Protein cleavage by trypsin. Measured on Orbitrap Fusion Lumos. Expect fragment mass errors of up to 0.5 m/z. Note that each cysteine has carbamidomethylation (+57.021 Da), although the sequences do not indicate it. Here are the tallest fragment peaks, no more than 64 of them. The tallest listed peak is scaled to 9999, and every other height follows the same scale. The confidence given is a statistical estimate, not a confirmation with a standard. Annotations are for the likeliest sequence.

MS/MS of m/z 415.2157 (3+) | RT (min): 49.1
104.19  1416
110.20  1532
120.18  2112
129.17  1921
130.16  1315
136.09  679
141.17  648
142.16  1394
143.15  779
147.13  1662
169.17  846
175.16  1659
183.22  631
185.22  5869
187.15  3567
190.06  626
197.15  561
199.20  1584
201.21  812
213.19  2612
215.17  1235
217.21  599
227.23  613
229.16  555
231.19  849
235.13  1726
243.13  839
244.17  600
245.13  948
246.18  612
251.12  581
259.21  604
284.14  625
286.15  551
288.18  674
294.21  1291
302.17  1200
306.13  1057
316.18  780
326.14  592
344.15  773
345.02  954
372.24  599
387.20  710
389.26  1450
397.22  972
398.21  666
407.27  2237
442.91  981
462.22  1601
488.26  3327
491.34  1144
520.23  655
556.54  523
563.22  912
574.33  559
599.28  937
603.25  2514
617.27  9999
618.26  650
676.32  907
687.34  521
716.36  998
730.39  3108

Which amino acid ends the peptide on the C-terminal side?
K, lysine.

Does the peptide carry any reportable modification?
No reportable modification.

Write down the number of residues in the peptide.
The peptide has 11 residues.

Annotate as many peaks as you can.
147.13  y1 +K
294.21  y2 +F
462.22  y4 +PA
563.22  y5 +T
676.32  y6 +I
407.27  y7^2+ +H
442.91  y8^2+ +A
491.34  y9^2+ +P
129.17  y1-H2O
245.13  b2-H2O
235.13  a2
110.20  imm H
120.18  imm F

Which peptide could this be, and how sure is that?
MMPAHITPAFK
How sure: firm, 99%